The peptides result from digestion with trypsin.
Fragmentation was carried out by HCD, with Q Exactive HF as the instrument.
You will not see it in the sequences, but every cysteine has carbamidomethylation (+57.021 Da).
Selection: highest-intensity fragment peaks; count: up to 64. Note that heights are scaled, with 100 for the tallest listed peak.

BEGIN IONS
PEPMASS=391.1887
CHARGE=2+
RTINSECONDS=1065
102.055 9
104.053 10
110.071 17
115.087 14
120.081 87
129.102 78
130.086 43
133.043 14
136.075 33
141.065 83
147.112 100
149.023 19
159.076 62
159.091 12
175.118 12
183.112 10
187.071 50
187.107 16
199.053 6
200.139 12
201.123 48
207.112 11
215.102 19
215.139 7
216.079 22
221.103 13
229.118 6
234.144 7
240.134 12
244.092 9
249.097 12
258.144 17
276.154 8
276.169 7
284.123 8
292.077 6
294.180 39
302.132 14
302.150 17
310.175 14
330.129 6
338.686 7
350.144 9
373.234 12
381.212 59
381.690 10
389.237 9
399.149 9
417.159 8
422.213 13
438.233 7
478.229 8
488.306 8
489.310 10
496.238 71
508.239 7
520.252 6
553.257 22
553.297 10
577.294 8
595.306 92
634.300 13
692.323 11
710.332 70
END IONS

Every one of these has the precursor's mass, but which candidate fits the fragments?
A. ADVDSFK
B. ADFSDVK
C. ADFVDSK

Chosen: A (ADVDSFK). Matched ions (b and y): 7 for A, 4 for B and 5 for C.

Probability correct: 99%
What each peak is:
m/z 120.081: immonium F
m/z 129.102: y1-H2O
m/z 130.086: y1-NH3
m/z 147.112: y1
m/z 159.076: a2
m/z 187.071: b2
m/z 187.107: int DV-CO
m/z 215.102: int DV
m/z 258.144: a3
m/z 276.169: y2-H2O
m/z 284.123: int VDS-H2O
m/z 294.180: y2
m/z 302.132: int VDS
m/z 330.129: int DVD
m/z 381.212: y3
m/z 417.159: int DVDS
m/z 478.229: y4-H2O
m/z 496.238: y4
m/z 577.294: y5-H2O
m/z 595.306: y5
m/z 692.323: y6-H2O
m/z 710.332: y6